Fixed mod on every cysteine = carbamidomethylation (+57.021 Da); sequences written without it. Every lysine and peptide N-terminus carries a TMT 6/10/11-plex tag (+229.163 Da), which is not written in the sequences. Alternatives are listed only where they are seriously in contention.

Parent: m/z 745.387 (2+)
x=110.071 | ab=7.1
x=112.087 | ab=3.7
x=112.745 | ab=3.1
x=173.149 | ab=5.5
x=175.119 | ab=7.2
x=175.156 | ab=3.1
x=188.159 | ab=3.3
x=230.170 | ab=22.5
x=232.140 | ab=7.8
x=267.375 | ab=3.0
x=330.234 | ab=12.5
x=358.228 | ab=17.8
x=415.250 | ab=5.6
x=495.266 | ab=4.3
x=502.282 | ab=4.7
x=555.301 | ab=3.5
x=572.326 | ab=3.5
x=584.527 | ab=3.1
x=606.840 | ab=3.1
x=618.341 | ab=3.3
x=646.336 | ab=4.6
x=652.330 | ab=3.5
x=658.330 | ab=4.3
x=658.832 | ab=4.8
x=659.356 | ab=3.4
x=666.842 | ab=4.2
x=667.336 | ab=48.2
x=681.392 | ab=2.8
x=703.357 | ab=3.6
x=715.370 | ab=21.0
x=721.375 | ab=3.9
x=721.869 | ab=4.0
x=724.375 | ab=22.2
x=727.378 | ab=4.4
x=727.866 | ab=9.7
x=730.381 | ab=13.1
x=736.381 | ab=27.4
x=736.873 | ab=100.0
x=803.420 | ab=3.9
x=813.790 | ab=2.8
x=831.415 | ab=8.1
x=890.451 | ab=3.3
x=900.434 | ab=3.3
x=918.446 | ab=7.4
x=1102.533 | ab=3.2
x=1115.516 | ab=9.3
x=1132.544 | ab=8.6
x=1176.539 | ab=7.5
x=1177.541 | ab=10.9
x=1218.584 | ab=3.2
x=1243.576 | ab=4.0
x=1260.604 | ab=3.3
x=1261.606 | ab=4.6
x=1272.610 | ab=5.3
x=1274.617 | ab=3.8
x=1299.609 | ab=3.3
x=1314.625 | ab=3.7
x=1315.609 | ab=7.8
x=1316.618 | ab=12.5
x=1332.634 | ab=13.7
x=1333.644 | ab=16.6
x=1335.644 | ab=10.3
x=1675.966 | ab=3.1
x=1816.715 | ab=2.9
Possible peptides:
1. QGSGSGQSPSRGR | 0.99
Molecular formula: C55[13C]4H101N22[15N]O22
Calculated monoisotopic mass: 1488.7596 Da
Intensity explained: 50%
Backbone bonds with an ion: 10 of 12
From protein: Hornerin (HRNR, Q86YZ3)
Taxon: Homo sapiens
Observed mass: 1488.759 Da
Order not fixed by the main ion series: G4-S5, P9-S10
Assignments: y1 +R 175.119; y2 +G 232.140; y5 +PSR 572.326; y6 +S 659.356; y12 1132.544; b1 +Q 358.228; b2 +G 415.250; b3 +S 502.282; b5 +GS 646.336; b6 +G 703.357; b7 +Q 831.415; b8 +S 918.446; b10 +PS 1102.533; b12 2+ +RG 658.330; y5-NH3 555.301; y12-NH3 1115.516; b8-H2O 900.434; a1 330.234; a5 618.341; a7 803.420; a8 890.451; precursor-H2O 2+ 736.381; precursor-NH3 2+ 736.873; immonium R-NH3 112.087; intact tag 230.170; b12 2+ isotope 658.832

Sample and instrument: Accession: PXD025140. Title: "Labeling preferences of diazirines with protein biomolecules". Organism(s): Homo sapiens. Recorded for this sample: strain: SK-N-SH; material: cells; extract: streptavidin enrichment of probe-labelled proteins, tryptic peptides; fraction: fraction 1. For digestion, trypsin was used. The peptide ions were fragmented by HCD; the mass spectrometer was Orbitrap Fusion.